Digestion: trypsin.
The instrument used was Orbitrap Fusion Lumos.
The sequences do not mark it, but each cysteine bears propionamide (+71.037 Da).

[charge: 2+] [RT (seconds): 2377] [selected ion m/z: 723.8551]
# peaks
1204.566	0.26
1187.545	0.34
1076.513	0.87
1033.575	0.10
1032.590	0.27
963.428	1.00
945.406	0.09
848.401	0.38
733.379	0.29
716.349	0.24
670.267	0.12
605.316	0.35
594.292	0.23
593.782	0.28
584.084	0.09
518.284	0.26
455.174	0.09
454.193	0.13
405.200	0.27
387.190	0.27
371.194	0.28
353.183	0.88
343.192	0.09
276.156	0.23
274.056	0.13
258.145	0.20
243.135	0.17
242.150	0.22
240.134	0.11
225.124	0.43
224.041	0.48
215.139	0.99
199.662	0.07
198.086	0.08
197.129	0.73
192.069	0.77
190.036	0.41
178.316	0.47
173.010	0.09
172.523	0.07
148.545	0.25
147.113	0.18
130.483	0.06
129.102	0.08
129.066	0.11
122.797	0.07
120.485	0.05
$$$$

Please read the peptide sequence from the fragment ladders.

A neutral mass of 1445.696 Da follows from the precursor at m/z 723.8551 with charge 2+.

y series, C-terminal end first, starting from the mass of water plus a proton (19.018):
y1 147.113: +128.095 = K
y2 276.156: +129.043 = E
y3 405.200: +129.044 = E
y4 518.284: +113.084 = L/I
y5 605.316: +87.032 = S
y6 733.379: +128.063 = Q
y7 848.401: +115.022 = D
y8 963.428: +115.027 = D
y9 1076.513: +113.085 = L/I
y10 1204.566: +128.053 = Q
Taking the last y ion from MH+ leaves 242.14 = a gap that could be E + L/I, or K + N

The b-ion series, read from the N-terminus, with a start of 1.007 (one proton):
b2 243.135: +242.128 = a gap that could be E + L/I, or K + N
b3 371.194: +128.059 = Q

Putting the steps together: [gap 242.128]QLDDQSLEEK. This is not a full sequence. L is written for L/I.

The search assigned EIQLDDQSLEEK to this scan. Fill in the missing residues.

EI accounts for the 242.128 gap (calc. 242.127).
The whole peptide comes to 1445.689 Da, against 1445.696 measured.

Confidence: 99%
Peak labels:
y1-H2O 129.102
y1 147.113
a2 215.139
b2-H2O 225.124
internal IQ 242.150
b2 243.135
y2-H2O 258.145
y2 276.156
b3-H2O 353.183
b3 371.194
y3-H2O 387.190
y3 405.200
y4 518.284
y10-H2O++ 593.782
y5 605.316
y6-NH3 716.349
y6 733.379
y7 848.401
y8 963.428
y9 1076.513
y10-NH3 1187.545
y10 1204.566